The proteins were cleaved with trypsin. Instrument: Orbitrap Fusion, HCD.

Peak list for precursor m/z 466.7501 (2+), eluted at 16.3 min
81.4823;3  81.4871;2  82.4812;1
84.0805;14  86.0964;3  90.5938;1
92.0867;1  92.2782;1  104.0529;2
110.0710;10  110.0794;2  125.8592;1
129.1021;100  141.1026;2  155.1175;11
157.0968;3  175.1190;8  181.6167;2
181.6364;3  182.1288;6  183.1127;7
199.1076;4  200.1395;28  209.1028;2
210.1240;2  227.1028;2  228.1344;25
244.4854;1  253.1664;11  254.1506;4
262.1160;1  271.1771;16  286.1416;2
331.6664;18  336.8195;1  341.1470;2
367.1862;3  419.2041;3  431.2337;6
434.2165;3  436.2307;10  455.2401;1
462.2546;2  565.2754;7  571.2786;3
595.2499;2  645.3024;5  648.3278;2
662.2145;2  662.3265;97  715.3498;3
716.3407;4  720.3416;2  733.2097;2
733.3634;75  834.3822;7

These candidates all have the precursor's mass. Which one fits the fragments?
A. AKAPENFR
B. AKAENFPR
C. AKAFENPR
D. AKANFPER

A (AKAPENFR). Matches among the b and y ions: 10 for A, 8 for B, 8 for C and 8 for D.

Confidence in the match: confident, 99%
What each peak is: Imm-K-17 at 84.08 | y1 at 175.12 | b2-18 at 182.13 | b2-17 at 183.11 | internal PE-28 at 199.11 | b2 at 200.14 | internal PE at 227.10 | b3-18 at 253.17 | b3-17 at 254.15 | b3 at 271.18 | y5(2+) at 331.67 | internal PEN at 341.15 | y6(2+) at 367.19 | y3-17 at 419.20 | y7(2+) at 431.23 | y3 at 436.23 | y4 at 565.28 | y5-17 at 645.30 | y5 at 662.33 | y6-18 at 715.35 | y6-17 at 716.34 | y6 at 733.36